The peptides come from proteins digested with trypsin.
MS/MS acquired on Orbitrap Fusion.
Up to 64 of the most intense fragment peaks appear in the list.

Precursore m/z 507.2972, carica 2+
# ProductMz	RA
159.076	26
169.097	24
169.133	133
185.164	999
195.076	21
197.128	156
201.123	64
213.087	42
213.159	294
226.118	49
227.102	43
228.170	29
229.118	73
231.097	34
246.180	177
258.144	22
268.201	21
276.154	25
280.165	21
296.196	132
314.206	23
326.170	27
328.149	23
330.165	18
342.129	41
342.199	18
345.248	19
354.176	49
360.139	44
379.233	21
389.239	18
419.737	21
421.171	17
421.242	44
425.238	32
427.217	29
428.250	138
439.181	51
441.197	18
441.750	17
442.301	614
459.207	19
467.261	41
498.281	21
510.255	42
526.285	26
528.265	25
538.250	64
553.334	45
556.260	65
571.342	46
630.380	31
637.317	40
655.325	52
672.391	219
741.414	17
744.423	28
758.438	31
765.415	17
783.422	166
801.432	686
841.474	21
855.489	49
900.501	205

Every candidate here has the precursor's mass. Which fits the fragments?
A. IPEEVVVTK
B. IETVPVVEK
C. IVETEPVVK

C, peptide IVETEPVVK. Matching b and y ions: 1 for A, 3 for B and 9 for C.

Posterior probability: 99%
Peak assignments:
mz,ion
246.180,y2
345.248,y3
442.301,y4
571.342,y5
672.391,y6
801.432,y7
900.501,y8
213.159,b2
342.199,b3
228.170,y2-H2O
553.334,y5-H2O
783.422,y7-H2O
441.750,y8-H2O^2+
425.238,b4-H2O
185.164,a2
314.206,a3
169.133,PV-CO internal
197.128,PV internal
201.123,VE-CO internal
213.087,ET-H2O internal
227.102,EP internal
229.118,VE internal
231.097,ET internal
296.196,PVV internal
326.170,EPV internal
328.149,TEP internal
330.165,VET internal
342.129,ETE-H2O internal
360.139,ETE internal
427.217,TEPV internal
459.207,VETE internal
Apparently also in the isolation window: GTPQQIIEK (2+), giving b2 159.076, y2 276.154, y3 389.239, y5 630.380, y6 758.438, y7 855.489